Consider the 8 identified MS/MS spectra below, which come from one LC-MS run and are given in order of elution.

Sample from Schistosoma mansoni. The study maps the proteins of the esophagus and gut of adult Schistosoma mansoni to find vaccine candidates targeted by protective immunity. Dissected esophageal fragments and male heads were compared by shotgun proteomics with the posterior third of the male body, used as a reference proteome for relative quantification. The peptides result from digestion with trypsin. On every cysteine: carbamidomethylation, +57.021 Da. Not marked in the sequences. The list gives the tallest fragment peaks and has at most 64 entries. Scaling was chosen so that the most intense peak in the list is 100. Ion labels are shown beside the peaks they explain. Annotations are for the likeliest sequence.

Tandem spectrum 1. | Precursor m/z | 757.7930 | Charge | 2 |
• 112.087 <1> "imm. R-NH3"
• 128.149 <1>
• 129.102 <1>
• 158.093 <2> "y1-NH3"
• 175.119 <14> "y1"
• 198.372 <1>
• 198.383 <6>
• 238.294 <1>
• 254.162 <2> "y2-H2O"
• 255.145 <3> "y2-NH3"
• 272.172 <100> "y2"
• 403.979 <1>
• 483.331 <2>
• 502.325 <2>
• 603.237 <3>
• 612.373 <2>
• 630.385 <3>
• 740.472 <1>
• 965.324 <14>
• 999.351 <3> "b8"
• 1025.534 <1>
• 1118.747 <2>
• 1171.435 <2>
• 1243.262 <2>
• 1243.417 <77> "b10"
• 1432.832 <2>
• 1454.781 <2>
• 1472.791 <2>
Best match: YDCSDRSDEDPR, good
Formula: C58H87N19O27S; Observed mass: 1513.571 Da

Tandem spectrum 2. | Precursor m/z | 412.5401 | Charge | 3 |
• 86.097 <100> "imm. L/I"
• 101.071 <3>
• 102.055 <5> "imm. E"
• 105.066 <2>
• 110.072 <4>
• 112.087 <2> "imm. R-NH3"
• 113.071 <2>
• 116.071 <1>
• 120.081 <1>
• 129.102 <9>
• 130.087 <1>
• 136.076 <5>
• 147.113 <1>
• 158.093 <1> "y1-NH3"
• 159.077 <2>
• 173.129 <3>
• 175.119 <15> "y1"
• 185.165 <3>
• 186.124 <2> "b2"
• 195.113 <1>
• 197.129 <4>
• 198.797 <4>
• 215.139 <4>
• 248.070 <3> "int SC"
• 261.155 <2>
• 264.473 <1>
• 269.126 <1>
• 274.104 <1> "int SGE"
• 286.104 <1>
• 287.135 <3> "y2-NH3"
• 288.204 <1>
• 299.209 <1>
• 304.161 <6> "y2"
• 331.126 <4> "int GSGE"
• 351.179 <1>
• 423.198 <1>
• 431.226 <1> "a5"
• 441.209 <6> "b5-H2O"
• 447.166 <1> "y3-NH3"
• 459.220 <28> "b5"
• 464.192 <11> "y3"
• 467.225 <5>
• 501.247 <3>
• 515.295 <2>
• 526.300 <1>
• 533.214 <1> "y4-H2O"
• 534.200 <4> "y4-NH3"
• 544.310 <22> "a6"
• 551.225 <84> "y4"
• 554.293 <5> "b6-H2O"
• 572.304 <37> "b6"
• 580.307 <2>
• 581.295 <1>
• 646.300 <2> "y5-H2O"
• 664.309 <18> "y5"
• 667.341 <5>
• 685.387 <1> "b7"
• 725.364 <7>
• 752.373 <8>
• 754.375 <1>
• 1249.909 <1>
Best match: KGSGEIISCER, firm
Formula: C49H86N16O19S; Observed mass: 1234.598 Da

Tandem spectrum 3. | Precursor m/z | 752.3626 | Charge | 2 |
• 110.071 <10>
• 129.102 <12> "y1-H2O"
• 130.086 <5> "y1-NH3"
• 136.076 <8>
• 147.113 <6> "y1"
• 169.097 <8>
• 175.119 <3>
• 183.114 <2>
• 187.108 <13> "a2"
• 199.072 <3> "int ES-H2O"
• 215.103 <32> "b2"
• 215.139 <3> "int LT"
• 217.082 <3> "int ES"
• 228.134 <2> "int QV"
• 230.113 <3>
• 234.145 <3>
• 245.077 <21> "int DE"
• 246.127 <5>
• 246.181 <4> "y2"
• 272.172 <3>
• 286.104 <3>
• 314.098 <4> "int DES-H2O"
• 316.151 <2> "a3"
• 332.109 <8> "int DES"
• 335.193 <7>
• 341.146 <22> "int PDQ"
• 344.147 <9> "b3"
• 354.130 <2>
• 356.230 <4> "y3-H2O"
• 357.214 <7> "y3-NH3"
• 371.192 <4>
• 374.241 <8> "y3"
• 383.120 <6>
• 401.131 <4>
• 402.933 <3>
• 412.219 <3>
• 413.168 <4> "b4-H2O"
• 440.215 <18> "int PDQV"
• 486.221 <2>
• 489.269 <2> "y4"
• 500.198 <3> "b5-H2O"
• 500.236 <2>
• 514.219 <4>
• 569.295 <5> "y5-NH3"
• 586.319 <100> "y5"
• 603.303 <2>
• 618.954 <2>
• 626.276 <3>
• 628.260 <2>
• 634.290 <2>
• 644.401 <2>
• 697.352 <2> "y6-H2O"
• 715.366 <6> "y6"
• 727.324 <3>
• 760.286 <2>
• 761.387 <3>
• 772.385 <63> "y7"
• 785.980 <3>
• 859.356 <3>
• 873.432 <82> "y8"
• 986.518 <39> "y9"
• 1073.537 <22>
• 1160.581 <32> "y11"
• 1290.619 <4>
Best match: VDESSLTGEPDQVK, firm
Formula: C62H102N16O27; Observed mass: 1502.711 Da

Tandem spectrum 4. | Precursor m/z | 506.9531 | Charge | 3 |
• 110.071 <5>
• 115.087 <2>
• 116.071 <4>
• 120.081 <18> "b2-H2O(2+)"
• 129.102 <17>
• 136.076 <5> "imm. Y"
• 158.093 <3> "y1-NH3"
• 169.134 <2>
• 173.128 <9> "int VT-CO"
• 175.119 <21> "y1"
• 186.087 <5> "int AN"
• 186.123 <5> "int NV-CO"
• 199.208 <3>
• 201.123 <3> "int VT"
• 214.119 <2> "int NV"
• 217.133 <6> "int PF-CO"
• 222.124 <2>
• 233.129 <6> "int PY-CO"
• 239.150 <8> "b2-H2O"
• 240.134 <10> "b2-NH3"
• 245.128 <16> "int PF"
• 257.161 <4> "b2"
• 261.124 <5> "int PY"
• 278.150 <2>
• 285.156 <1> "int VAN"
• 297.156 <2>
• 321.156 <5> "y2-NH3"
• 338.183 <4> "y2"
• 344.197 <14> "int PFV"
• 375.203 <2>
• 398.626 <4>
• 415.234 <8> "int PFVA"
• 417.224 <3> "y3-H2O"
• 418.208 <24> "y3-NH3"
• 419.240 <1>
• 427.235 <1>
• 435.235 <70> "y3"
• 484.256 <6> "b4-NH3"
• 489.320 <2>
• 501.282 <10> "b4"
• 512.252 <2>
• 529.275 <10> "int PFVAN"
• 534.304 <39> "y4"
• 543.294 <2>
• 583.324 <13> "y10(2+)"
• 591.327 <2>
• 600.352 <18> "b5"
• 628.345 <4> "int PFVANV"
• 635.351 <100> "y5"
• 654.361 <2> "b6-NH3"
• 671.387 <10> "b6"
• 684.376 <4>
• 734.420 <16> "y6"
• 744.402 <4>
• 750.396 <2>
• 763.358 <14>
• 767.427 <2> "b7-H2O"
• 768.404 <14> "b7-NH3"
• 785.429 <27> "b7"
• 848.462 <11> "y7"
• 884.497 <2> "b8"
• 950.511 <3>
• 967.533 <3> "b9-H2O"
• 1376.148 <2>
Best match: KQPFVANVTVPYR, firm
Formula: C71H111N19O18; Observed mass: 1517.837 Da

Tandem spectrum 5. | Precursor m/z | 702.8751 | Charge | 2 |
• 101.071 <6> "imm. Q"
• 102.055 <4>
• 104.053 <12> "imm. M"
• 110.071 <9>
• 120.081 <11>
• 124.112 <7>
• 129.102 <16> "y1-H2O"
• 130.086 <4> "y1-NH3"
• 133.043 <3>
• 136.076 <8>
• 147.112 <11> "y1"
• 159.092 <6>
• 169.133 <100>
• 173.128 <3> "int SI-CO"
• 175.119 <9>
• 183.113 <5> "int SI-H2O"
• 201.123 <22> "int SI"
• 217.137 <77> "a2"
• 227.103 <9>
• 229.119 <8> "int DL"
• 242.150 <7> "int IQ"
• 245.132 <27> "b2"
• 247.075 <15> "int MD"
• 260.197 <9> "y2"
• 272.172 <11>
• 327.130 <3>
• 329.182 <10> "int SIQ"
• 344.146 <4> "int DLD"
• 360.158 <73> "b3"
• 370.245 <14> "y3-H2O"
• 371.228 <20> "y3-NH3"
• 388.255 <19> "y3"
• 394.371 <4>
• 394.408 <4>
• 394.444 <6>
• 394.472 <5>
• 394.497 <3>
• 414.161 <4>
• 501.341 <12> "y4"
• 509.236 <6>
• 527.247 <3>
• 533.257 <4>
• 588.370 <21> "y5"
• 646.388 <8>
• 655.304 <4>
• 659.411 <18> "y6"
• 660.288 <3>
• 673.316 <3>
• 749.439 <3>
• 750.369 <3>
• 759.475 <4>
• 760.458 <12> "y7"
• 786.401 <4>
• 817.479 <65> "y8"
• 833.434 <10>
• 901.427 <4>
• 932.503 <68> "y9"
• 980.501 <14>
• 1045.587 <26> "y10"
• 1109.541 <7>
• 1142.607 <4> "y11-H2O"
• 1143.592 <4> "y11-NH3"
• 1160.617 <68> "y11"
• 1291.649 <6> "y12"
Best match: LMDLDGTASIQLK, firm
Formula: C60H105N15O21S; Observed mass: 1403.736 Da

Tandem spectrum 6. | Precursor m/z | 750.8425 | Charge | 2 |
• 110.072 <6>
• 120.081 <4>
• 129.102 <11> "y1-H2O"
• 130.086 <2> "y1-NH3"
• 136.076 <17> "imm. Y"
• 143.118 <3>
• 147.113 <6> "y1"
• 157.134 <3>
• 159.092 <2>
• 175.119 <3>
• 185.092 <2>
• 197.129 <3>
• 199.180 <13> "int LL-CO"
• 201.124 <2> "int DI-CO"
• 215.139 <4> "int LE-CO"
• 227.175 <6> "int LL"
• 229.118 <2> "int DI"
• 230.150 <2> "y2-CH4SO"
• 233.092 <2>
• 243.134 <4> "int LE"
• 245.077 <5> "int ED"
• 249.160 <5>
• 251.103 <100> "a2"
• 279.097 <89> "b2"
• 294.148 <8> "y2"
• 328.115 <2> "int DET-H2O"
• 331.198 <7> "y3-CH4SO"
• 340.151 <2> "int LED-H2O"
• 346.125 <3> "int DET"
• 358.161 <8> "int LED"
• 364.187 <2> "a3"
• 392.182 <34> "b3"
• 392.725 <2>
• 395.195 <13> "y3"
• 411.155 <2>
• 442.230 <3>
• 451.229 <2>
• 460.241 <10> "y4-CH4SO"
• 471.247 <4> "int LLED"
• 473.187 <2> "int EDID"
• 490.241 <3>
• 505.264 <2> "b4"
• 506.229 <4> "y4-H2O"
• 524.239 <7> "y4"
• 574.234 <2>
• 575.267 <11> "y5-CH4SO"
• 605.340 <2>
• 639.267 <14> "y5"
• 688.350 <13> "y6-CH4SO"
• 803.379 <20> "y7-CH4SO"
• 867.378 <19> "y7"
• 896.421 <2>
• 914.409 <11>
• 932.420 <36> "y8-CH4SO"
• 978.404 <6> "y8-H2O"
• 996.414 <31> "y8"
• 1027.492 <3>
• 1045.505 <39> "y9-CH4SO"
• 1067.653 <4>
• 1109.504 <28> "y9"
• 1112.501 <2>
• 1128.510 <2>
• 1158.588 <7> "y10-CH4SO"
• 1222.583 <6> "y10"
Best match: DYLLEDIDETM(ox)K, firm
Formula: C64H101N13O26S; Observed mass: 1499.670 Da

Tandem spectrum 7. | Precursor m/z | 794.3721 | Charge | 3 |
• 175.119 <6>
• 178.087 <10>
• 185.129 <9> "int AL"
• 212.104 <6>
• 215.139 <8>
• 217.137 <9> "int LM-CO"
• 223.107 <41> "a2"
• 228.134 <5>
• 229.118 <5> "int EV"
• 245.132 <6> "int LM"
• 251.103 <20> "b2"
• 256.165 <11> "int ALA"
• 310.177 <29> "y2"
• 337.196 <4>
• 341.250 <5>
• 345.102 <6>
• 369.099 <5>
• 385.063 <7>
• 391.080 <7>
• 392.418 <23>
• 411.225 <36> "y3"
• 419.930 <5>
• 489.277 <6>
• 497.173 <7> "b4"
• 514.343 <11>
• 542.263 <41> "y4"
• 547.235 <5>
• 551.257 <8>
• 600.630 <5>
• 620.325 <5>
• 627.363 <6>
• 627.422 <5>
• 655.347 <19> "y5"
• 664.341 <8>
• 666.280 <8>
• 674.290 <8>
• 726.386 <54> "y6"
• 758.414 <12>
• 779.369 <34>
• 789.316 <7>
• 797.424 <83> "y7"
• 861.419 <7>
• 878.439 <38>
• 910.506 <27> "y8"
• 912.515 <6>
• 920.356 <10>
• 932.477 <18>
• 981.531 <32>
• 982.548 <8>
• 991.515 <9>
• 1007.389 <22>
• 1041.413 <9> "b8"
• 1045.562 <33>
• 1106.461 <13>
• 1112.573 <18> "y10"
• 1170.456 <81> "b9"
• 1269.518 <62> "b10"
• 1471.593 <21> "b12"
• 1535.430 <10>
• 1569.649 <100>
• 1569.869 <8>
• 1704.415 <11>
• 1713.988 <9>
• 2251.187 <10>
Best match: YSMDVCREEVMALAALMTYK, firm
Formula: C102H165N25O32S4; Observed mass: 2380.094 Da

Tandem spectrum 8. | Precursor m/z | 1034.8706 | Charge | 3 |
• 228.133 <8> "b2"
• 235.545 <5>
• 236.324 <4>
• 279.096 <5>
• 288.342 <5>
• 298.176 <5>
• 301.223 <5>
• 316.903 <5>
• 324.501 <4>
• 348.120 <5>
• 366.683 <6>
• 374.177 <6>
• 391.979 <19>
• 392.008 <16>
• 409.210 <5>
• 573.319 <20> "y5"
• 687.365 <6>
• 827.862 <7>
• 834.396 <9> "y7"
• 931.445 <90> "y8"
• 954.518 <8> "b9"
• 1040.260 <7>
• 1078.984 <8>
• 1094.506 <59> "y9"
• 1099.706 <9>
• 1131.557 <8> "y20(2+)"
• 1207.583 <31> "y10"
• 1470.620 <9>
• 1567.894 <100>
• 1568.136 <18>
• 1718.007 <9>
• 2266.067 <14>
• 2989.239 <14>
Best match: LNLNPSTTLPDLTTVDSLIYPTCPPGFR, good
Formula: C139H220N34O44S; Observed mass: 3101.590 Da